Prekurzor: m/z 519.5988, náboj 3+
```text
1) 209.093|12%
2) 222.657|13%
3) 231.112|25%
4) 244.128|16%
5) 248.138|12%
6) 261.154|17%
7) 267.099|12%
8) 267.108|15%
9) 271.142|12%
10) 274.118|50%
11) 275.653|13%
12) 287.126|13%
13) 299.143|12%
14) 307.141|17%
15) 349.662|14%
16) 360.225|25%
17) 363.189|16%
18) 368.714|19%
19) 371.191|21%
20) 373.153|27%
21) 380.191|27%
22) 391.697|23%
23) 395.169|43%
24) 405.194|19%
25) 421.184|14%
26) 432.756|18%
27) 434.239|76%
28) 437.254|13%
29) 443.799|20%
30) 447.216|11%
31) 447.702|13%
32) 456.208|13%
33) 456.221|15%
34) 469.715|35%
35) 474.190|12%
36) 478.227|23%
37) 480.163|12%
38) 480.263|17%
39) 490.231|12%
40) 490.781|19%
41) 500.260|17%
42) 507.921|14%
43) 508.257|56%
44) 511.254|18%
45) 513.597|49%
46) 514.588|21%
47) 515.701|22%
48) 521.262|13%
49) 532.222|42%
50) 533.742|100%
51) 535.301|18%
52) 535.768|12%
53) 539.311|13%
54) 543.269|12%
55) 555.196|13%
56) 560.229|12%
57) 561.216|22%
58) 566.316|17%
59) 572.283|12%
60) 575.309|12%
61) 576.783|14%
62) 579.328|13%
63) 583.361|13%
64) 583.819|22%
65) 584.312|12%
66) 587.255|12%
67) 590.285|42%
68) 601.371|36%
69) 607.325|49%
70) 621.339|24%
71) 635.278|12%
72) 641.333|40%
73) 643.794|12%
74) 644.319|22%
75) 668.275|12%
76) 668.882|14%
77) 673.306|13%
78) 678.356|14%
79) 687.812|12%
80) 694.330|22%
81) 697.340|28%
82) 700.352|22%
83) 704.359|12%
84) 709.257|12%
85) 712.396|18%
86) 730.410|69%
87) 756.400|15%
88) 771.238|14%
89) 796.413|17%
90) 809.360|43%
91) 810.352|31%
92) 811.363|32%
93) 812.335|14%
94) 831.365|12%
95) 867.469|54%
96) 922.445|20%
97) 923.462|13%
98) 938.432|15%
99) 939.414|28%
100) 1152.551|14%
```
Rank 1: QFDWLHEQLVNK (confidence 99%)
Mods: none | Theoretical neutral mass: 1555.7783 Da | Matched intensity: 39% | Cleavages seen: 8 of 11 | Order not shown by the fragments: Q1-F2, Q8-L9, N11-K12
Assigned peaks: 261.154 -> y2 +NK; 360.225 -> y3 +V; 601.371 -> y5 +QL; 730.410 -> y6 +E; 867.469 -> y7 +H; 434.239 -> y7²⁺; 490.781 -> y8²⁺ +L; 583.819 -> y9²⁺ +W; 641.333 -> y10²⁺ +D; 244.128 -> y2-NH3; 712.396 -> y6-H2O; 575.309 -> y9-NH3²⁺; 373.153 -> b3-H2O; 673.306 -> b5-NH3; 810.352 -> b6-NH3; 405.194 -> b6-H2O²⁺; 469.715 -> b7-H2O²⁺; 533.742 -> b8-H2O²⁺; 590.285 -> b9-H2O²⁺; 248.138 -> a2; 513.597 -> prec-H2O³⁺; 371.191 -> internal EQL; 380.191 -> internal LHE; 395.169 -> internal HEQ; 811.363 -> b6-NH3 isotope

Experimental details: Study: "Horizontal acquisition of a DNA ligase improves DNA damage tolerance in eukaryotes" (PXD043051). Organism: Adineta vaga. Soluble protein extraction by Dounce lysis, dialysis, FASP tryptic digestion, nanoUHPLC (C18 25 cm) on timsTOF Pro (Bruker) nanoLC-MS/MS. Conditions of this sample: material: whole animal soluble protein extract. Proteins were subjected to digestion with trypsin. These spectra were measured on timsTOF Pro.